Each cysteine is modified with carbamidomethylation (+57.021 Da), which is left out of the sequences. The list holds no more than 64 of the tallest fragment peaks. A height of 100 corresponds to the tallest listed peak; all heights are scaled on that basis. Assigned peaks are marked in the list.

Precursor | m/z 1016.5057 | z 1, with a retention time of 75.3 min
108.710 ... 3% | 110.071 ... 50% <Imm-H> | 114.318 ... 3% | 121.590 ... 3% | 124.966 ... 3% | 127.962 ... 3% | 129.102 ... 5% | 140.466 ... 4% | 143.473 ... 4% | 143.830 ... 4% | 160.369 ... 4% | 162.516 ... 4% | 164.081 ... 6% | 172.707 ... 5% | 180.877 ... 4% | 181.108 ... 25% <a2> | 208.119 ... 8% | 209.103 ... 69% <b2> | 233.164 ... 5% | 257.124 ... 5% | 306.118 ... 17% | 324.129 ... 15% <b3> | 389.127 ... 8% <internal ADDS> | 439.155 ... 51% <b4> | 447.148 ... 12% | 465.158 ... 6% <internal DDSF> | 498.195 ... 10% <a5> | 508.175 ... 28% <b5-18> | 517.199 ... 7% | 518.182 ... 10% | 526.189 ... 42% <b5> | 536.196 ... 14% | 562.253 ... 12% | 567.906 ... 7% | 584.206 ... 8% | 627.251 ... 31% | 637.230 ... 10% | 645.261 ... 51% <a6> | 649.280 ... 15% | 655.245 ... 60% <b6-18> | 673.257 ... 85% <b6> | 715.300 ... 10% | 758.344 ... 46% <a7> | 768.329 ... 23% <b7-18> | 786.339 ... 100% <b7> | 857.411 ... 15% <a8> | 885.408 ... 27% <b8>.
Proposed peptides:
1) HADDSFLVL | 0.99
Elemental formula: C46H69N11O15 | Theoretical neutral mass: 1015.4975 Da | Backbone bonds with an ion: 7 of 8 | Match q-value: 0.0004 | From protein: Protein phosphatase Mn(2+)-dependent 1K (PPM1K, Q8N3J5) | Location: 287-295

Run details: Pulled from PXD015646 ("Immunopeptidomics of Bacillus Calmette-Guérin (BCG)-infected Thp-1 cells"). Sample details: organism: Homo sapiens infected with Mycobacterium bovis BCG; strain: THP-1; material: macrophage-like cells (PMA-differentiated); treatment: infection with BCG-GFP; extract: HLA class I-bound peptides (W6/32 immunoprecipitation); fraction: pooled odd HPLC fractions. Protease: none. The instrument in this experiment was Orbitrap Fusion Lumos.